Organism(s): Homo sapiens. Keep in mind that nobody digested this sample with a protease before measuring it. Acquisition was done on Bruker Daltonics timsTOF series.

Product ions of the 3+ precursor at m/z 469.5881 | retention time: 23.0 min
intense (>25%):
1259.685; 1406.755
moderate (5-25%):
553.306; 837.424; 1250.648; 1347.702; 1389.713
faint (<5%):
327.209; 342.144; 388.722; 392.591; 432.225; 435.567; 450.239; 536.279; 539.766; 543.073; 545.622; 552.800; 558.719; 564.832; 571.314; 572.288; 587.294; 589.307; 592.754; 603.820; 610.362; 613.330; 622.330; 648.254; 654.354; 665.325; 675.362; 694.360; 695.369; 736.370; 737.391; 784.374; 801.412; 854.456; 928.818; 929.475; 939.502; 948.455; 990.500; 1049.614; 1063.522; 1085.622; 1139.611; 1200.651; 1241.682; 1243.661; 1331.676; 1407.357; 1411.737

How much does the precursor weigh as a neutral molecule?
Using (m/z − 1.00728) × 3, the mass is 1405.742 Da.

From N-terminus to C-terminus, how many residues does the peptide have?
Number of residues: 11.

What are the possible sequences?
RLGPETFRQRF (very high, 99%)

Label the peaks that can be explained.
327.209 [b3]; 432.225 [y3-H2O]; 450.239 [y3]; 536.279 [b5-NH3]; 553.306 [b5]; 589.307 [y4-NH3]; 654.354 [b6]; 736.370 [y5-NH3]; 784.374 [b7-NH3]; 801.412 [b7]; 837.424 [y6-NH3]; 854.456 [y6]; 939.502 [b8-H2O]; 1063.522 [y8-NH3]; 1241.682 [b10]; 1250.648 [y10]; 1406.755 [p]

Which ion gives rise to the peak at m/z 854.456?
Assignment for m/z 854.456: y6, i.e. the last 6 residues (TFRQRF), charge 1+.

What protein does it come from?
SCAN domain-containing protein 1 (SCAND1, P57086), residues 101 to 111.